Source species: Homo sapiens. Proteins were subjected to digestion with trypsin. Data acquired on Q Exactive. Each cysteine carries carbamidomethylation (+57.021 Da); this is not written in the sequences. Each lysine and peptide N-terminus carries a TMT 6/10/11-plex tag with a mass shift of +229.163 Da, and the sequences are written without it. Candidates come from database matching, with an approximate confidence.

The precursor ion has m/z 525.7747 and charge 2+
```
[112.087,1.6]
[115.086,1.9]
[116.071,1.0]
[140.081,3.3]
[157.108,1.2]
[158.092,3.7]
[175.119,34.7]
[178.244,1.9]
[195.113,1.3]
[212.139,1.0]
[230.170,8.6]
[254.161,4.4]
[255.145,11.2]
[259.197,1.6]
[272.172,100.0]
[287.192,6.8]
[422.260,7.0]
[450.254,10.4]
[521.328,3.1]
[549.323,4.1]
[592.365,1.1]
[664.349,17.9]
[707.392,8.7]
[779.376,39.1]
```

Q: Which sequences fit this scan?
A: GYVDDPR [99%]

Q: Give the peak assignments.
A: imm. R-NH3 112.087; y1-H2O+ 157.108; y1-NH3+ 158.092; y1+ 175.119; cleaved tag 230.170; y2-H2O+ 254.161; y2-NH3+ 255.145; a1+ 259.197; y2+ 272.172; b1+ 287.192; a2+ 422.260; b2+ 450.254; a3+ 521.328; b3+ 549.323; b4+ 664.349; b5+ 779.376

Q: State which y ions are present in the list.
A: y1 and y2.